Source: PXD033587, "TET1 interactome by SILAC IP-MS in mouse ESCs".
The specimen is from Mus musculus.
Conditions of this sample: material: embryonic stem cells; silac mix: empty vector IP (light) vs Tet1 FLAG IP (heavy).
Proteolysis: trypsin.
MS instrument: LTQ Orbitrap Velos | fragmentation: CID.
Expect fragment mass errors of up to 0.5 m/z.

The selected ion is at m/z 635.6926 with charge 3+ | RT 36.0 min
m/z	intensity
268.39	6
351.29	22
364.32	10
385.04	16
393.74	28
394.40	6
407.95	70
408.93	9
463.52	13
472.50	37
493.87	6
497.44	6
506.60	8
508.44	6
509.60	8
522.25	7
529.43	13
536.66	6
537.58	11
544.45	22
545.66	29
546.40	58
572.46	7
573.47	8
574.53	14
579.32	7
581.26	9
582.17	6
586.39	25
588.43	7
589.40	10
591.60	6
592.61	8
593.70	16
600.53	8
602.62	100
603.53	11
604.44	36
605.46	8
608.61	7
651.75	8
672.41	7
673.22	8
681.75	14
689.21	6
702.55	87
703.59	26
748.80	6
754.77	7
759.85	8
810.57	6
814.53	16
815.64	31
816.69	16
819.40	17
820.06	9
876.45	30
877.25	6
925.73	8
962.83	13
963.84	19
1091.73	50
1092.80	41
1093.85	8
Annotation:
mz,ion
268.39,y2 +LK(+8)
544.45,y4 +YL
702.55,y6 +AS
815.64,y7 +L
962.83,y8 +F
1091.73,y9 +E
651.75,y11^2+ +PI
604.44,b5
351.29,b6^2+ +P
814.53,b7 +I
407.95,b7^2+
472.50,b8^2+ +E
602.62,b10^2+ +FL
681.75,b12^2+ +AS
819.40,b14^2+ +YL
876.45,b15^2+ +L
586.39,b5-H2O
463.52,b8-H2O^2+
672.41,b12-H2O^2+
810.57,b14-H2O^2+
605.46,b5 M+1
703.59,y6 M+1
816.69,y7 M+1
1092.80,y9 M+1
Putative peptide: ER(+10)PPNPIEFLASYLLK(+8) (secure, 99%)
Modifications: a heavy SILAC label on R2 and a heavy SILAC label on K16
Chemical formula: C77[13C]12H139N15[15N]6O24
Calculated mass: 1904.0527 Da
Share of listed intensity explained: 62%
From protein: Protein dpy-30 homolog (Dpy30, Q99LT0)